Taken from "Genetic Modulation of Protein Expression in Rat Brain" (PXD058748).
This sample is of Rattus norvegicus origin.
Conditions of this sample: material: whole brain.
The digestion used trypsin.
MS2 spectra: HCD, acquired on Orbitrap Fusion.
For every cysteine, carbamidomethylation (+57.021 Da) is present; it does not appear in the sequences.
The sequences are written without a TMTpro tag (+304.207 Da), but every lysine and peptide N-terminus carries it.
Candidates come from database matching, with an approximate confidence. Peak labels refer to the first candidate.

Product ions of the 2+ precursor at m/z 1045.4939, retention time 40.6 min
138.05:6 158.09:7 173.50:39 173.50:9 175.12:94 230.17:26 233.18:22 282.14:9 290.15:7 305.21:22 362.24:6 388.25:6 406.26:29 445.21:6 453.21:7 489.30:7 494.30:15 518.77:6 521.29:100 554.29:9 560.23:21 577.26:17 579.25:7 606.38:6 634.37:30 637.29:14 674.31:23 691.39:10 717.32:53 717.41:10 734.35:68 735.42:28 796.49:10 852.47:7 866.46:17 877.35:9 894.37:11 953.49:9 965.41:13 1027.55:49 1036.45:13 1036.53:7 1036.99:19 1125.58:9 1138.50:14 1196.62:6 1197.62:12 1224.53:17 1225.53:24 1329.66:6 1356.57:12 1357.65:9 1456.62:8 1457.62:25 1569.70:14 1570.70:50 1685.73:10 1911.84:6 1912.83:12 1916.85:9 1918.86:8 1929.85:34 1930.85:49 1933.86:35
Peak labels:
175.12 y1+ +R
290.15 y2+ +D
453.21 y3+ +Y
637.29 y5+ +PS
734.35 y6+ +P
894.37 y7+ +C
965.41 y8+ +A
1036.45 y9+ +A
1224.53 y11+ +ST
1456.62 y13+ +TM
1569.70 y14+ +L
406.26 b1+ +T
521.29 b2+ +D
634.37 b3+ +L
735.42 b4+ +T
866.46 b5+ +M
953.49 b6+ +S
1125.58 b8+ +TA
1196.62 b9+ +A
158.09 y1-NH3+
717.32 y6-NH3+
877.35 y7-NH3+
717.41 b4-H2O+
1036.53 b7-H2O+
606.38 a3+
1036.99 parent-NH3++
282.14 int(PPS)
445.21 int(PPSY)
560.23 int(PPSYD)
305.21 cleaved tag
1225.53 y11+ isotope
Rank 1: TDLTMSTAACPPSYDR [99%]
Calculated monoisotopic mass: 2088.9781 Da | Bond coverage: 14 of 15 | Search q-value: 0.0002 | Measured neutral mass: 2088.973 Da